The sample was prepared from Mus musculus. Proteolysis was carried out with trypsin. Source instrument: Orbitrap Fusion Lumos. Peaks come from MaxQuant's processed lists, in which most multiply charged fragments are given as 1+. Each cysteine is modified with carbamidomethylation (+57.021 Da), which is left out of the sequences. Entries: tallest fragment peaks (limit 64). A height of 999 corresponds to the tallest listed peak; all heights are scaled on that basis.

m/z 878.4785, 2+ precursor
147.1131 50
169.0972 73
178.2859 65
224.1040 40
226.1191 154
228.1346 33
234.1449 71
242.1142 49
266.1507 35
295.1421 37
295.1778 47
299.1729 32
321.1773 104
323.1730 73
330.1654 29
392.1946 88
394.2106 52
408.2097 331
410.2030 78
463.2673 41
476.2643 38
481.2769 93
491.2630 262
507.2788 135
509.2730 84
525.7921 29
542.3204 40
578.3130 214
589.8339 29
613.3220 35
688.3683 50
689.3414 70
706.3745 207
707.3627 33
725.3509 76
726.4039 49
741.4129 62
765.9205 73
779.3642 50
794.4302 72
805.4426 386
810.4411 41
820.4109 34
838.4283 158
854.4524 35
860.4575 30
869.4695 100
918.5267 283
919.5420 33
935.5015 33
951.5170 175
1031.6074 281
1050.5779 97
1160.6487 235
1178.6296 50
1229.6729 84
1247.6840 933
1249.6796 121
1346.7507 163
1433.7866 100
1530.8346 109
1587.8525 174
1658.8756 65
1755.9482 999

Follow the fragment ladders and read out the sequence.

The precursor, m/z 878.4785 with charge state 2+, has neutral mass 1754.942 Da.

y series, C-terminal end first, starting from the mass of water plus a proton (19.018):
y1 147.1131: +128.0953 = K
y2 234.1449: +87.0318 = S
y3 321.1773: +87.0324 = S
y4 408.2097: +87.0324 = S
y5 507.2788: +99.0691 = V
y6 578.3130: +71.0342 = A
y7 706.3745: +128.0615 = Q
y8 805.4426: +99.0681 = V
y9 918.5267: +113.0841 = L/I
y10 1031.6074: +113.0807 = L/I
y11 1160.6487: +129.0413 = E
y12 1247.6840: +87.0353 = S
y13 1346.7507: +99.0667 = V
y14 1433.7866: +87.0359 = S
y15 1530.8346: +97.0480 = P
y16 1587.8525: +57.0179 = G
y17 1658.8756: +71.0231 = A
Step from the last y ion to MH+: 97.07 = P

From a start of one proton (1.007), the b ions read from the N-terminal end:
b2 169.0972: +168.0899 = a mass that would fit A + P
b3 226.1191: +57.0219 = G
b4 323.1730: +97.0539 = P
b5 410.2030: +87.0300 = S
b6 509.2730: +99.0700 = V
b8 725.3509: +216.0779 = a mass that would fit D + T, or E + S
b9 838.4283: +113.0774 = L/I
b10 951.5170: +113.0887 = L/I
b11 1050.5779: +99.0609 = V
b12 1178.6296: +128.0517 = Q
b13 1249.6796: +71.0500 = A

The peptide that matches is PAGPSVSELIVQAVSSSK, with a calculated mass of 1754.941 Da. The steps do not tell L from I, so the letters chosen there are not shown by the ladders.

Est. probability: 99%
Assigned peaks: 1755.9482 [p]; 1247.6840 [y12]; 805.4426 [y8]; 408.2097 [y4]; 918.5267 [y9]; 1031.6074 [y10]; 491.2630 [b6-H2O]; 1160.6487 [y11]; 578.3130 [y6]; 706.3745 [y7]; 951.5170 [b10]; 1587.8525 [y16]; 1346.7507 [y13]; 838.4283 [b9]; 226.1191 [b3]; 507.2788 [y5]; 1249.6796 [b13]; 1530.8346 [y15]; 321.1773 [y3]; 869.4695 [p-H2O^2]; 1433.7866 [y14]; 1050.5779 [b11]; 481.2769 [a6]; 392.1946 [b5-H2O]; 1229.6729 [y12-H2O]; 509.2730 [b6]; 410.2030 [b5]; 725.3509 [b8]; 765.9205 [y15^2]; 169.0972 [b2]; 323.1730 [b4]; 794.4302 [y16^2]; 234.1449 [y2]; 689.3414 [y7-NH3]; 1658.8756 [y17]; 147.1131 [y1]; 1178.6296 [b12]; 688.3683 [y7-H2O]; 242.1142 [int. GPS]; 295.1778 [a4]; 810.4411 [a9]; 224.1040 [int. GPS-H2O]; 613.3220 [int. PSVSEL]; 820.4109 [b9-H2O]; 228.1346 [int. VQ]; 299.1729 [int. VQA]; 330.1654 [int. SEL]